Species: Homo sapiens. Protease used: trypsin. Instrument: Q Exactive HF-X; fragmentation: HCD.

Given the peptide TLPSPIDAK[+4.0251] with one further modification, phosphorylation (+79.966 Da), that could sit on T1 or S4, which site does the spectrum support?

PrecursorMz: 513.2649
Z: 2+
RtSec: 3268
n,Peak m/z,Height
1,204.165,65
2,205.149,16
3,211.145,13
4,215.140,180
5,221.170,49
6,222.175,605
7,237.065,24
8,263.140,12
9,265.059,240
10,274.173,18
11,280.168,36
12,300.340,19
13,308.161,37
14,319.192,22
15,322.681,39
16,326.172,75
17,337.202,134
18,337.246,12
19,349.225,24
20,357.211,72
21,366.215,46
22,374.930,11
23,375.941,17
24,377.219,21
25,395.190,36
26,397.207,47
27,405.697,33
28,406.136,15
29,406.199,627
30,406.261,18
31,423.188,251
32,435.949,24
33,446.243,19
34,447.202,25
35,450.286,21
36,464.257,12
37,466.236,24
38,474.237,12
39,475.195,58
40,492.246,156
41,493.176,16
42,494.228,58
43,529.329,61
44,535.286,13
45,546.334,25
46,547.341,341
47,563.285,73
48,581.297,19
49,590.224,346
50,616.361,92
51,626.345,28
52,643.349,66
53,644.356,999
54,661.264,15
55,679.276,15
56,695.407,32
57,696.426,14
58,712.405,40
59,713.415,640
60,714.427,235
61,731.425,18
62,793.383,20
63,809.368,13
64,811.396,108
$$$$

The modification resides on S4; written in full, TLPS[+79.9663]PIDAK[+4.0251]. What is seen for b2 at 215.140, y7^2+ at 406.199 and y7 at 811.396 fits S4 and does not fit T1.

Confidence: 99%
Ions assigned:
222.18 y2
337.20 y3
450.29 y4
547.34 y5
274.17 y5^2+
811.40 y7
406.20 y7^2+
215.14 b2
204.17 y2-H2O
205.15 y2-NH3
319.19 y3-H2O
529.33 y5-H2O
616.36 y6-H3PO4
713.42 y7-H3PO4
793.38 y7-H2O
357.21 y7-H3PO4^2+
211.15 LP internal
237.07 PS[+79.9663]-CO internal
265.06 PS[+79.9663] internal
326.17 PID internal
397.21 PIDA internal
475.20 LPS[+79.9663]P internal
590.22 PS[+79.9663]PID internal
661.26 PS[+79.9663]PIDA internal